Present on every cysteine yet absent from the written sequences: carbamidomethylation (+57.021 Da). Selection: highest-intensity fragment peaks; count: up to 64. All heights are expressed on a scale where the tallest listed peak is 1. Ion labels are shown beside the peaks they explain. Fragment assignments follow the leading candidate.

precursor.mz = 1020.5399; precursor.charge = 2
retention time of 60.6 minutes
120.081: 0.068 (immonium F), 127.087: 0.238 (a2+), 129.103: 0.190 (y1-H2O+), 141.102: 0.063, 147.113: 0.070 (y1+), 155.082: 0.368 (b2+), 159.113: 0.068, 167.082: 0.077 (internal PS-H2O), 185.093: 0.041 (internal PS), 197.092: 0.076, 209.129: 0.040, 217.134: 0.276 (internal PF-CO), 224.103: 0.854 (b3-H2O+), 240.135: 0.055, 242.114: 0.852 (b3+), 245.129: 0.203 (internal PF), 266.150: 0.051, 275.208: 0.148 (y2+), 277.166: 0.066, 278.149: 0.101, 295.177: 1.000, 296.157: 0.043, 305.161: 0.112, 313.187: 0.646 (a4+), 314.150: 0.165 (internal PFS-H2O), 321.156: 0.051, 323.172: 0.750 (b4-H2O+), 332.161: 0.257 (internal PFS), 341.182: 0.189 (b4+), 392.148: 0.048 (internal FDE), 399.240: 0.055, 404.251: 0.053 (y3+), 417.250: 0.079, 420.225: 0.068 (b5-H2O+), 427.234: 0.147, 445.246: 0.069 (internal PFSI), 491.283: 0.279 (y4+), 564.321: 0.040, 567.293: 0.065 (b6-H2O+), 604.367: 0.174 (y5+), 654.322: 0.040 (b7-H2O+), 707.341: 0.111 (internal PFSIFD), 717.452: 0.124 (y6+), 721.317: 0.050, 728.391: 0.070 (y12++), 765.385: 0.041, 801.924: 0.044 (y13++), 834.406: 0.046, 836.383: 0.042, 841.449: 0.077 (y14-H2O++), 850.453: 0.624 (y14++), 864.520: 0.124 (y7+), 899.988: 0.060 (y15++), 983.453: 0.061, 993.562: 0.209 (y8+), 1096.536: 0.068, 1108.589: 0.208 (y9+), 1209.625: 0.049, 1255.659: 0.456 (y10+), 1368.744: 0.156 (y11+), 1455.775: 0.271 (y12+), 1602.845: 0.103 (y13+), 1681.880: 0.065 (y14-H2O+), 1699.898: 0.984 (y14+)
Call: GPSVPFSIFDEFLLSEKK (confidence 99%)
Modified residues: none | Error: +1.8 ppm | Share of listed intensity explained: 80% | Cleavages seen: 16 of 17 | Protein's organism: Homo sapiens | Observed mass: 2039.065 Da | Order not fixed by the main ion series: G1-P2

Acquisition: This one is from Homo sapiens. Digestion protease: trypsin. Ion dissociation was performed by HCD.